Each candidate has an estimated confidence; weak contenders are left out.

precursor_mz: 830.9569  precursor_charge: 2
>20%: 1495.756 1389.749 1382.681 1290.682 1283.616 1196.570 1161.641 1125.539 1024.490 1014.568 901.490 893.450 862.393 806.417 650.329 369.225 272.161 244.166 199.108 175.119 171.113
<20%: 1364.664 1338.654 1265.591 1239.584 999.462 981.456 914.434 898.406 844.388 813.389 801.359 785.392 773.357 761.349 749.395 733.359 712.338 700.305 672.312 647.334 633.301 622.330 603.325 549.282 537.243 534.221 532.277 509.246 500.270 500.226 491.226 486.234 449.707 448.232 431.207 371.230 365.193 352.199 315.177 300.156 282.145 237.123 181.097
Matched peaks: 175.119 y1+, 369.225 y3+, 603.325 y5+, 901.490 y8+, 1014.568 y9+, 1161.641 y10+, 1290.682 y11+, 272.161 b2+, 371.230 b3+, 500.270 b4+, 647.334 b5+, 1389.749 b12+, 352.199 y3-NH3+, 244.166 a2+
Sequences that fit:
- (+57.02)-TIVEFLGQIAYPPR	possible
Neutral mass: 1659.899 Da

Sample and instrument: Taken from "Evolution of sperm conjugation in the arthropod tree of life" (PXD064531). Digested with trypsin. Instrument of acquisition: Orbitrap Fusion Lumos.